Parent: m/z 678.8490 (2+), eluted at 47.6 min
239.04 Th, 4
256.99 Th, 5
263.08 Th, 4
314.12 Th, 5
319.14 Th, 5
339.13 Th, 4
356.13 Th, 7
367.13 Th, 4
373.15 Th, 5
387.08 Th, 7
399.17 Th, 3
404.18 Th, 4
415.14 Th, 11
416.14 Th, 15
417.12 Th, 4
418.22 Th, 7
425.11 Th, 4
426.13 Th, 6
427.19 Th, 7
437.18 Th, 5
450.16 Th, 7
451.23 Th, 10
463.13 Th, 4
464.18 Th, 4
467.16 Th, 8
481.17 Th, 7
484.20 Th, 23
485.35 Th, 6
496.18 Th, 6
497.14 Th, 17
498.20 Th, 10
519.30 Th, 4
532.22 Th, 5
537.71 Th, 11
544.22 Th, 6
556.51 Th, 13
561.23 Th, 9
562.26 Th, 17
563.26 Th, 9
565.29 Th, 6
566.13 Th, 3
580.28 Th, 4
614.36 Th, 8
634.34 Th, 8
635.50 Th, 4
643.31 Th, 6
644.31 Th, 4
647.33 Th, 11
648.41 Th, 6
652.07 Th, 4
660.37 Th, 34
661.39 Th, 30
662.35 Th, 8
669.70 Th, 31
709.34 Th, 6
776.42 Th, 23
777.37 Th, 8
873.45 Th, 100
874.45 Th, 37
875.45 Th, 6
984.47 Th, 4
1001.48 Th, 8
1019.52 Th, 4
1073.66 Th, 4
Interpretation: LNQQPPNFAEAK
Posterior probability: 90%
Chemical formula: C60H93N17O19
Monoisotopic mass: 1355.6834 Da
Error: +0.1 ppm
Matched intensity: 49%
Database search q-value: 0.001
Measured neutral mass: 1355.683 Da
Residues whose order the peaks leave open: L1-Q3, P6-N7, A9-K12
Marked peaks: b3-NH3 = 339.13, b3 = 356.13, y4 = 418.22, b4-NH3 = 467.16, b4 = 484.20, b4+i = 485.35, y10-H2O^2 = 556.51, y5 = 565.29, b6-H2O = 660.37, prec-H2O^2 = 669.70, y7 = 776.42, y7+i = 777.37, y8 = 873.45, y8+i = 874.45, y9-NH3 = 984.47, y9 = 1001.48

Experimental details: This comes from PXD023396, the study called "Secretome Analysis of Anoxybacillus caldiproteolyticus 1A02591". The specimen is from Thermaerobacillus caldiproteolyticus. Cleavage enzyme: trypsin. Peptides were fragmented with CID and the spectra were recorded on LTQ Orbitrap Elite. Fragment m/z values are accurate only to about 0.5.